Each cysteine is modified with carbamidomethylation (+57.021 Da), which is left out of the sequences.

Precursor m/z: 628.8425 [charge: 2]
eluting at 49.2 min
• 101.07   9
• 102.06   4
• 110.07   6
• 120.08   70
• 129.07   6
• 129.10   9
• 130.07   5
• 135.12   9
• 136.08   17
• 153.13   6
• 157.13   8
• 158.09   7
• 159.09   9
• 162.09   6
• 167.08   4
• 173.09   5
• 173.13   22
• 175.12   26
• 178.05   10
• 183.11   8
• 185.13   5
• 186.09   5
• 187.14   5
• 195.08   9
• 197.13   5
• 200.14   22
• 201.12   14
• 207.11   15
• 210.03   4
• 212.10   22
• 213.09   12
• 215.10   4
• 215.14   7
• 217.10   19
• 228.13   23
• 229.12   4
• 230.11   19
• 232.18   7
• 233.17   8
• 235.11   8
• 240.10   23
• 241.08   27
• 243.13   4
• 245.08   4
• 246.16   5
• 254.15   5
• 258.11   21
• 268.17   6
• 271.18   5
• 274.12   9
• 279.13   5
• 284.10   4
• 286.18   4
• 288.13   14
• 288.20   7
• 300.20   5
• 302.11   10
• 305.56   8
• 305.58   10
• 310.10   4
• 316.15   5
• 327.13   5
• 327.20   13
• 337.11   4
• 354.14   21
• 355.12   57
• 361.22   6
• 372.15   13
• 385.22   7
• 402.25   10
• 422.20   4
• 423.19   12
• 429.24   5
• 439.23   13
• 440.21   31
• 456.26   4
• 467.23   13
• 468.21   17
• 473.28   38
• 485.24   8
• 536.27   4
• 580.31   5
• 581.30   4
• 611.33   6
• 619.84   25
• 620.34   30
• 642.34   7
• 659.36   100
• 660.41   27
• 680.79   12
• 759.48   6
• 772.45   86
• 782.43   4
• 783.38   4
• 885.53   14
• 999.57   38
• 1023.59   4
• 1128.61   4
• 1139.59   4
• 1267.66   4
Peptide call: QENIIWANLR
Posterior probability: 99%
PTMs: none | Precursor error: +2.5 ppm | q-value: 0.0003 | Precursor neutral mass: 1255.670 Da | Stretches of unproven order: none
Fragment ions: y5 = 659.36 | y6 = 772.45 | b3-NH3 = 355.12 | y8 = 999.57 | y4 = 473.28 | parent-H2O++ M+1 = 620.34 | b2-NH3 = 241.08 | y1 = 175.12 | parent-H2O++ = 619.84 | internal-NI = 228.13 | b2-H2O = 240.10 | internal-NI-CO = 200.14 | b2 = 258.11 | b3-H2O = 354.14 | a2 = 230.11 | b4-NH3 = 468.21 | y7 = 885.53 | b3 = 372.15 | b4-H2O = 467.23 | y3 = 402.25 | imm. W = 159.09 | a1 = 101.07 | b4 = 485.24 | y2 = 288.20 | y5-NH3 = 642.34 | y1-NH3 = 158.09 | y3-NH3 = 385.22 | y2-NH3 = 271.18 | internal-AN = 186.09 | b5-H2O = 580.31 | y4-NH3 = 456.26 | b5-NH3 = 581.30 | y9 = 1128.61 | imm. E = 102.06

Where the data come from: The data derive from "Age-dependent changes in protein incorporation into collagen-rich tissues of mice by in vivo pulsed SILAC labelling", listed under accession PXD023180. The biological source of the sample is Mus musculus. Sample details: treatment: pulsed SILAC heavy lysine diet. Digestion: trypsin. Fragmentation by HCD.